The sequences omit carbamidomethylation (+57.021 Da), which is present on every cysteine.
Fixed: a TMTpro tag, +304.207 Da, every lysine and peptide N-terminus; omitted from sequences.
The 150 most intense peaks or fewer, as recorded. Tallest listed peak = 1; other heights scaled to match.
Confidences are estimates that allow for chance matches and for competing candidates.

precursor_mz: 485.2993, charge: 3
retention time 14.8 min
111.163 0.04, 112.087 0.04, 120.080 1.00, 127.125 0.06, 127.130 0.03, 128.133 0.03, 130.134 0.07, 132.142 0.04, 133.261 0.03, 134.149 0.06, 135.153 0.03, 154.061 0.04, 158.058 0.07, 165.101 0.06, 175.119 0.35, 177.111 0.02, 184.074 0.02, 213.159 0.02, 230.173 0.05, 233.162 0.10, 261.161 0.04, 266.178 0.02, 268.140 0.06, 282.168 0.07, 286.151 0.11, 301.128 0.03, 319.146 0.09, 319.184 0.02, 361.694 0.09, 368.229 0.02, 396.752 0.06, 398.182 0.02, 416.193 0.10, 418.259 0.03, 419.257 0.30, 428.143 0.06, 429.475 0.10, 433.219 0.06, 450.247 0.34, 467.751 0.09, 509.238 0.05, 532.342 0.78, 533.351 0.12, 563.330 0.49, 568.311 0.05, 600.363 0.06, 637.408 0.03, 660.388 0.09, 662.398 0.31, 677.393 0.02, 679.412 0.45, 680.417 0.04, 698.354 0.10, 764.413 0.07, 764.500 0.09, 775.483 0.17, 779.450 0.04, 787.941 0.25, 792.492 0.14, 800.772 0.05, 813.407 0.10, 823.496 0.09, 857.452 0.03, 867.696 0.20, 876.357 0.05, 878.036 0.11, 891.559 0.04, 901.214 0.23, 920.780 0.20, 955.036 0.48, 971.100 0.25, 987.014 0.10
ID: NLFLVIFQR
Certainty: 99%
Calculated monoisotopic mass: 1452.8778 Da; Mass error: -1.2 ppm; Share of listed intensity explained: 57%; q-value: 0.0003; Source protein: Nuclear cap-binding protein subunit 1 (NCBP1, Q09161); Residues: 708-716; Taxon: Homo sapiens; Observed mass: 1452.876 Da
Fragment matches: Imm-R-NH3 at 112.087, Imm-F at 120.080, reporter at 127.125, reporter at 127.130, reporter at 128.133, reporter at 130.134, reporter at 132.142, reporter at 134.149, reporter at 135.153, y1 at 175.119, int LV at 213.159, int LF-CO at 233.162, int LF at 261.161, y4(2+) at 282.168, y2-NH3 at 286.151, b1 at 419.257, y3-NH3 at 433.219, y3 at 450.247, b2 at 532.342, y4 at 563.330, y5 at 662.398, b3 at 679.412, b3 13C at 680.417, a4 at 764.500, y6 at 775.483, b4 at 792.492, b5 at 891.559

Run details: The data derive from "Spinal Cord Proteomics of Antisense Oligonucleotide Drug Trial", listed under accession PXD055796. The sample analysed here came from Homo sapiens. Experimental condition: run type: fraction series; material: spinal cord tissue; extract: high-pH reversed-phase peptide fraction; fraction: 62. Proteins were digested with trypsin. Fragmentation by HCD; spectra measured on Orbitrap Astral.